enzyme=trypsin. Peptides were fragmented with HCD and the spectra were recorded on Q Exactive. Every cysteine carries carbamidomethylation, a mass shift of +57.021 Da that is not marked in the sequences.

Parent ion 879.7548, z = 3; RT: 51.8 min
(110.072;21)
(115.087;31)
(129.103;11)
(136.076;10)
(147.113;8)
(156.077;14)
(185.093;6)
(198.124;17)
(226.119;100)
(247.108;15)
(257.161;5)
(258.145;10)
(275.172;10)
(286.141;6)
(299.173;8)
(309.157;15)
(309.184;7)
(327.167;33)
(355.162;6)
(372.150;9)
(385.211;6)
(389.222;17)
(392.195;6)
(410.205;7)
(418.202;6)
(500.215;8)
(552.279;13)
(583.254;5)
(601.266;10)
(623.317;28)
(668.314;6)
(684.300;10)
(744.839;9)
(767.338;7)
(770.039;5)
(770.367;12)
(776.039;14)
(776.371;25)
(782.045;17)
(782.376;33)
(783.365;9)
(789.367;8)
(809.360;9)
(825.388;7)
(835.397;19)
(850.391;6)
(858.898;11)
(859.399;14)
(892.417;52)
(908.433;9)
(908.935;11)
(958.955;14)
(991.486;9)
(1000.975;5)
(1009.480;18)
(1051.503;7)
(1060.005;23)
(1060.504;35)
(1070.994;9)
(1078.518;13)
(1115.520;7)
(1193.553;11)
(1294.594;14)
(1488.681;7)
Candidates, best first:
#1 QYPQTTTTVEGHTDSVGPDAYNQK, probability 90%
Mods: none; Chemical formula: C112H169N31O43; Calculated mass: 2636.1991 Da; Backbone bonds with an ion: 13 of 23; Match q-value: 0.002; Cleavage: one end was not made by the enzyme; Order taken from the database: Q1-T8, G11-H12, P18-D19, Y21-N22
Peak annotations:
110.07	immonium H
129.10	y1-H2O
136.08	immonium Y
147.11	y1
257.16	y2-H2O
258.15	y2-NH3
275.17	y2
286.14	internal VEG
309.16	internal PQT-H2O
327.17	internal PQT
418.20	y7^2
500.22	b4-NH3
552.28	y4
601.27	b5-NH3
623.32	y5
744.84	y14^2
809.36	y15^2
835.40	y7
850.39	y16-NH3^2
858.90	y16^2
859.40	y16^2 isotope
892.42	y8
991.49	y9
1060.50	y10-H2O
1078.52	y10
1193.55	y11
1294.59	y12
1488.68	y14